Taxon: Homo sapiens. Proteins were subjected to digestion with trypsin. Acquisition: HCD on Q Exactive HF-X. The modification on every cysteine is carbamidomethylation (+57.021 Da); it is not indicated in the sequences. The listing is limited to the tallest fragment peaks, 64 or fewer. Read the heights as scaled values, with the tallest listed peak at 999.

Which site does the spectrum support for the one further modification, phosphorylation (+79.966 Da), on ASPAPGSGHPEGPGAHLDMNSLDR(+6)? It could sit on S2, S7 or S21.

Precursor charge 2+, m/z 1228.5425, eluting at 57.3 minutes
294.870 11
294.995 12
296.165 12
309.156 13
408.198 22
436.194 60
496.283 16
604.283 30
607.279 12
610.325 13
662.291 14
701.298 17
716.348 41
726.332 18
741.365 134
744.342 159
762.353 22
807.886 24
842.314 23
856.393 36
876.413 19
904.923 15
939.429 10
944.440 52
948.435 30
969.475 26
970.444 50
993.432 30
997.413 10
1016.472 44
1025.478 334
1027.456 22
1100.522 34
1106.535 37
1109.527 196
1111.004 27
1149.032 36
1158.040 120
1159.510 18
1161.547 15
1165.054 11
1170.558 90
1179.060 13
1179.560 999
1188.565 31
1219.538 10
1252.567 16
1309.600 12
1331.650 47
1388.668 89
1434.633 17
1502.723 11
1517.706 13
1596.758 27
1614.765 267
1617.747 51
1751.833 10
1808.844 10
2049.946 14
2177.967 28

S2 fits y(18)^2 at 948.435, y(20)^2 at 1025.478 and y(22)^2 at 1109.527; the alternative, S7, fails to. Ion evidence (y(20)^2 at 1025.478, y(22)^2 at 1109.527 and y(15) at 1614.765) fits S2, not S21. AS(ph)PAPGSGHPEGPGAHLDMNSLDR(+6), with S2 as the site.

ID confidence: almost certain, 99%
Fragment matches: y(2) 296.165 | b(4)-H3PO4 309.156 | int PGSGH 436.194 | y(4) 496.283 | b(8)-H3PO4 607.279 | y(5) 610.325 | y(6) 741.365 | b(9)-H3PO4 744.342 | y(15)^2 807.886 | b(9) 842.314 | y(7) 856.393 | y(16)^2 876.413 | y(17)^2 904.923 | y(18)-H2O^2 939.429 | y(18)^2 948.435 | y(8) 969.475 | b(11)-H3PO4 970.444 | y(20)-H2O^2 1016.472 | y(20)^2 1025.478 | b(12)-H3PO4 1027.456 | y(22)-H2O^2 1100.522 | y(9) 1106.535 | y(22)^2 1109.527 | precursor-H3PO4^2 1179.560 | precursor-H2O^2 1219.538 | b(15)-H3PO4 1252.567 | y(12) 1331.650 | y(13) 1388.668 | b(17)-H3PO4 1502.723 | y(14) 1517.706 | y(15)-H2O 1596.758 | y(15) 1614.765 | b(18)-H3PO4 1617.747 | y(16) 1751.833 | y(17) 1808.844 | y(20) 2049.946 | b(23)-H3PO4 2177.967